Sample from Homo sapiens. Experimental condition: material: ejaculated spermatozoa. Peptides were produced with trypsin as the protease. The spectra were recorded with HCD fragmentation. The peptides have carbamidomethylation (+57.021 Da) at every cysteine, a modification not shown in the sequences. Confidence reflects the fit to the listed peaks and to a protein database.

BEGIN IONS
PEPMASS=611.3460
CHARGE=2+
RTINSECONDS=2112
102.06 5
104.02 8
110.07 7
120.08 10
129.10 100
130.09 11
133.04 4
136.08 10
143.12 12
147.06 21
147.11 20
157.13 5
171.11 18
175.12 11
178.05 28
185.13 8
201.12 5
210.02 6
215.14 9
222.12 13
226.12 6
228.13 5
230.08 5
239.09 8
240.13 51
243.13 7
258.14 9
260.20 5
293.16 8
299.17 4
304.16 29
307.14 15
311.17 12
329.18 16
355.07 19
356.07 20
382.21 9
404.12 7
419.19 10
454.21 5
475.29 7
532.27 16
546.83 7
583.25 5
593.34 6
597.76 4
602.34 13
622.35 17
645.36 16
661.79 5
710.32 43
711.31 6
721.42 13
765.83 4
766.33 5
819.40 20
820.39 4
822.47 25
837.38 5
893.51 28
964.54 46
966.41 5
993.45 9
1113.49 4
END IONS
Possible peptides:
#1 EKAATVFNTLK (99%)
Mods: none
Backbone bonds with an ion: 9 of 10
From protein: Sperm equatorial segment protein 1 (SPESP1, Q6UW49)
Residues: 325-335
Protein's organism: Homo sapiens
Neutral mass: 1220.677 Da
Residues the ladder does not order: N8-T9
Assignments: [(129.10, "y1-H2O"), (240.13, "b2-H2O"), (964.54, "y9"), (893.51, "y8"), (822.47, "y7"), (147.11, "y1"), (622.35, "y5"), (329.18, "b3"), (602.34, "precursor-H2O²⁺"), (721.42, "y6"), (311.17, "b3-H2O"), (130.09, "y1-NH3"), (120.08, "imm. F"), (258.14, "b2"), (382.21, "b4-H2O"), (546.83, "y10²⁺"), (475.29, "y4"), (102.06, "a1"), (260.20, "y2")]